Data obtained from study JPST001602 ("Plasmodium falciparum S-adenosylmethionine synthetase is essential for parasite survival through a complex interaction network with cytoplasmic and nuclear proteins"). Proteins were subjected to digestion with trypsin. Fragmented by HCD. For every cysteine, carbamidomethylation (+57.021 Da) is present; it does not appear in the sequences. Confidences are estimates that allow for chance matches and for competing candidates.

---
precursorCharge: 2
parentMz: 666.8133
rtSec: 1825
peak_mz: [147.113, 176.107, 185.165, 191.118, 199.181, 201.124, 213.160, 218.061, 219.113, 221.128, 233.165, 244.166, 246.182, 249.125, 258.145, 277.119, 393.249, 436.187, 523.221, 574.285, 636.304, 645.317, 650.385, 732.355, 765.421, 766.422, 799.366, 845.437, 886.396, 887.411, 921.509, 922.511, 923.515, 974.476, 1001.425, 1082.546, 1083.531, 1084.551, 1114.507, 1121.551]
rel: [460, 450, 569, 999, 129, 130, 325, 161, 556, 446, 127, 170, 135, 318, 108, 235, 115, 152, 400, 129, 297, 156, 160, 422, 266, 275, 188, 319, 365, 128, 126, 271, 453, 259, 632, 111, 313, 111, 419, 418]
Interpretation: AFLDSYLSCEK
Confidence: firm
PTMs: only the fixed ones | Theoretical neutral mass: 1331.6068 Da | Explained intensity: 39% | Measured neutral mass: 1331.612 Da | Order not shown by the fragments: A1-F2, C9-E10
Fragment ions:
| m/z | ion |
|---|---|
| 147.11 | y1 |
| 191.12 | a2 |
| 219.11 | b2 |
| 258.15 | y2-H2O |
| 436.19 | y3 |
| 523.22 | y4 |
| 636.30 | y5 |
| 799.37 | y6 |
| 886.40 | y7 |
| 1001.43 | y8 |
| 1114.51 | y9 |
Likely also present: LVFELSASDQPK (2+), giving b2 213.16, y2 244.17, y5 574.29, y6 645.32, y7 732.36, y8 845.44, y9 974.48, y10 1121.55